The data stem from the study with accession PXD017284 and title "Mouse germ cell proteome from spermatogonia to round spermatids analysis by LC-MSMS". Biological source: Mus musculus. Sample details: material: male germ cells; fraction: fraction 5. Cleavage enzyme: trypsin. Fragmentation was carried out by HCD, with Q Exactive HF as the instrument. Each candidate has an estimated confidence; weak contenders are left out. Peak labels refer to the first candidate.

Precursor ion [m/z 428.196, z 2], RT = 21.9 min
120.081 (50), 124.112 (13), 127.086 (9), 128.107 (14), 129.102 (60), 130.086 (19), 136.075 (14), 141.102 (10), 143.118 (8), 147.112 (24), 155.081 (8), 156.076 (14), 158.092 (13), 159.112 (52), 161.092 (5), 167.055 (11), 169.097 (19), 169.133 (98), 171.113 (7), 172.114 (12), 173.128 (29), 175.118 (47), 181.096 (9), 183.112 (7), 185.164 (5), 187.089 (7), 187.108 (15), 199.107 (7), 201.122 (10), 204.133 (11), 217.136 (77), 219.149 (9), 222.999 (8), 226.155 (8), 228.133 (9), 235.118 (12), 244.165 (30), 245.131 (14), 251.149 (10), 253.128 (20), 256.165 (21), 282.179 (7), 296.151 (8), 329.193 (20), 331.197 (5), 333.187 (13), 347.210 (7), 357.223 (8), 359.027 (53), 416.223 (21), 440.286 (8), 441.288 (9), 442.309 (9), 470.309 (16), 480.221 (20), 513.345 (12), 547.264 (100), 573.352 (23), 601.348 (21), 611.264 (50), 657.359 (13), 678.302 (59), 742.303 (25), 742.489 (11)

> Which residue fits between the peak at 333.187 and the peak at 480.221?
The separation is 147.034, consistent with methionine (M) with oxidation at residue mass 147.035.

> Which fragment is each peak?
{"y5-CH4SO": 547.26, "a2": 217.14, "y6-CH4SO": 678.30, "y5": 611.26, "y1": 175.12, "y6": 742.30, "y4-CH4SO": 416.22, "y4": 480.22, "b2": 245.13, "y1-NH3": 158.09, "y3": 333.19}

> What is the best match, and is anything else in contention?
#1 IMMM[Oxidation]GTR	firm

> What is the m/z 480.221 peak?
m/z 480.221, ion y4, the last 4 residues (MGTR), charge 1+.

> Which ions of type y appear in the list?
y1, y3, y4, y5 and y6.